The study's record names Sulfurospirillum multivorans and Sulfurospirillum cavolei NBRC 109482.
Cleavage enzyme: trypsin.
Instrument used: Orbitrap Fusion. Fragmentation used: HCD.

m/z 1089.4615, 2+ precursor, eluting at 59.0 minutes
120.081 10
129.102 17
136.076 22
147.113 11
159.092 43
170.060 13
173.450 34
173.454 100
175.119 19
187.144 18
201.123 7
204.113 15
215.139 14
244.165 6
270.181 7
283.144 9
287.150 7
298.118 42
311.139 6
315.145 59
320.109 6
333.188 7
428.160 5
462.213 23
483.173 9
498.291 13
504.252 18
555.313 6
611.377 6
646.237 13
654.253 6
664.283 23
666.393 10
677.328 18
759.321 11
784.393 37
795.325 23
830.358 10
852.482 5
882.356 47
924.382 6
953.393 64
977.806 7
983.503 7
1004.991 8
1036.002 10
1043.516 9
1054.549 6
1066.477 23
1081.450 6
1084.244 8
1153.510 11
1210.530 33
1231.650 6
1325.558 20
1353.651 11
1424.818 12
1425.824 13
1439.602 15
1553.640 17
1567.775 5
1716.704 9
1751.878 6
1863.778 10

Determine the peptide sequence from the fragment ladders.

A precursor at m/z 1089.4615 with charge 2+ means a neutral mass of 2176.908 Da.

Reading from the C-terminal end, the y series starts at water plus a proton (19.018):
y1 175.119: +156.101 = R
y3 333.188: +158.069 = tentatively A + S, or G + T, order unknown
y5 504.252: +171.064 = tentatively G + N, order unknown
y6 664.283: +160.031 = C(+57.02)
y7 795.325: +131.042 = M
y8 882.356: +87.031 = S
y9 953.393: +71.037 = A
y10 1066.477: +113.084 = L/I
y11 1153.510: +87.033 = S
y12 1210.530: +57.020 = G
y13 1325.558: +115.028 = D
y14 1439.602: +114.044 = N
y15 1553.640: +114.038 = N
y16 1716.704: +163.064 = Y
y17 1863.778: +147.074 = F
Delta mass, final y ion to intact peptide (MH+): 314.14 = tentatively Q + W, order unknown

b ions read from the N-terminal end; the starting point is a proton (1.007):
b2 315.145: +314.138 = tentatively Q + W, order unknown
b3 462.213: +147.068 = F

That gives [gap 314.138]FYNNDGSLASMC[Carbamidomethyl][gap 171.064][gap 158.069]R; these steps do not settle the rest. Each L may be isoleucine.

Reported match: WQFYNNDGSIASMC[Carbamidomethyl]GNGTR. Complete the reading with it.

- WQ: calculated 314.138, observed 314.138
- GN: calculated 171.064, observed 171.064
- GT: calculated 158.069, observed 158.069
The peptide's calculated mass is 2176.905 Da.

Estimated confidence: 0.99
Annotation:
953.39: y(9)
315.15: b(2)
882.36: y(8)
159.09: immonium W
298.12: b(2)-NH3
1210.53: y(12)
1066.48: y(10)
462.21: b(3)
664.28: y(6)
795.33: y(7)
136.08: immonium Y
1325.56: y(13)
175.12: y(1)
504.25: y(5)
1553.64: y(15)
1439.60: y(14)
1153.51: y(11)
1863.78: y(17)
120.08: immonium F
283.14: internal FY-CO
1716.70: y(16)
201.12: internal SI
333.19: y(3)
287.15: a(2)
311.14: internal FY